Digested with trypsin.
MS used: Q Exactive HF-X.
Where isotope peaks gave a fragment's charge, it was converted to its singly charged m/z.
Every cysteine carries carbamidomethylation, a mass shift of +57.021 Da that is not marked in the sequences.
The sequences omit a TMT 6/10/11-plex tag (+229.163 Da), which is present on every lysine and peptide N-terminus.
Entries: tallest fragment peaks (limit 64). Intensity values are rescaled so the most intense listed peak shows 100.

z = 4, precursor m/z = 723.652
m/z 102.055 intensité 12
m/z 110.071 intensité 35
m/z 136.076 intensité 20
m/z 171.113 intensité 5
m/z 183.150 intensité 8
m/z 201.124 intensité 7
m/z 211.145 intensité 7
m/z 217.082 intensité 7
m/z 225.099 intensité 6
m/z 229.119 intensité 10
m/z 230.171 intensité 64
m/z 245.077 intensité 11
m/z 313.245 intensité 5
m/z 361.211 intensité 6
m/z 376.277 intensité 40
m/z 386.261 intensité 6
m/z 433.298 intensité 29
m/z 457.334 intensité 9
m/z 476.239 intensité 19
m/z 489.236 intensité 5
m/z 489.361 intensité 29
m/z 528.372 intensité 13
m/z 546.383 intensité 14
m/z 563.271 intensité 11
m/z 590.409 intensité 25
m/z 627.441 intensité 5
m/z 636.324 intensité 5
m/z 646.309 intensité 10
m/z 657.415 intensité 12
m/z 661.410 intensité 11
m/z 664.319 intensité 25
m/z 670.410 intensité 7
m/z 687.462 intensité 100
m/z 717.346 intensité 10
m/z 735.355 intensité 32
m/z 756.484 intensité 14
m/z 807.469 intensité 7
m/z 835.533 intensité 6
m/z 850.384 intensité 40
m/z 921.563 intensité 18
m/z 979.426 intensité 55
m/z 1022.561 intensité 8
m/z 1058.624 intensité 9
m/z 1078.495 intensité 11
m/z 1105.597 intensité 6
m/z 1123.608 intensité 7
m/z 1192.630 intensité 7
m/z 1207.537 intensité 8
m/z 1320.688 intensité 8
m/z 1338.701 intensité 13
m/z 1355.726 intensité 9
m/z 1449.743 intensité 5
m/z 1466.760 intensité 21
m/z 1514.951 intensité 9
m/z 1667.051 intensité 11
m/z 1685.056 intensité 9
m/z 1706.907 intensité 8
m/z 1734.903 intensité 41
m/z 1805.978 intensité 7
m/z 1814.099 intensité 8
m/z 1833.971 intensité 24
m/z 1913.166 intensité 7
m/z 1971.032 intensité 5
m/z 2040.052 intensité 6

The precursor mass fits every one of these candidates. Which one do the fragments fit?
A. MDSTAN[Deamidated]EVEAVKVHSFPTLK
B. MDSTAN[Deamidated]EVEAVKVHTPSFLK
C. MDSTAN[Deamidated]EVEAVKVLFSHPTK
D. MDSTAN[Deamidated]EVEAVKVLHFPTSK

A, sequence MDSTAN[Deamidated]EVEAVKVHSFPTLK. A count of matched b and y ions gives 22 for A, 20 for B, 17 for C and 18 for D.

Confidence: 99%
Ion assignments: y4 687.462 | tag ion 230.171 | b7 979.426 | b12 1734.903 | b6 850.384 | y1 376.277 | immonium H 110.071 | b5 735.355 | y2 489.361 | b4 664.319 | y3 590.409 | b13 1833.971 | b2 476.239 | y6 921.563 | internal AVK 528.372 | internal EAVK 657.415 | immonium E 102.055 | b3 563.271 | internal N[Deamidated]E 245.077 | y11-H2O 1667.051 | b8 1078.495 | internal EV 229.119 | b4-H2O 646.309 | b5-H2O 717.346 | y7 1058.624 | internal VK 457.334 | y11 1685.056 | y9 1514.951 | b9 1207.537 | a12 1706.907 | y12 1814.099 | internal N[Deamidated]E-CO 217.082 | y13 1913.166 | a13 1805.978 | internal EV-CO 201.124 | b15-H2O 2040.052 | internal HS 225.099 | b1 361.211 | b14 1971.032 | a4 636.324 | internal AV 171.113 | internal AVKV 627.441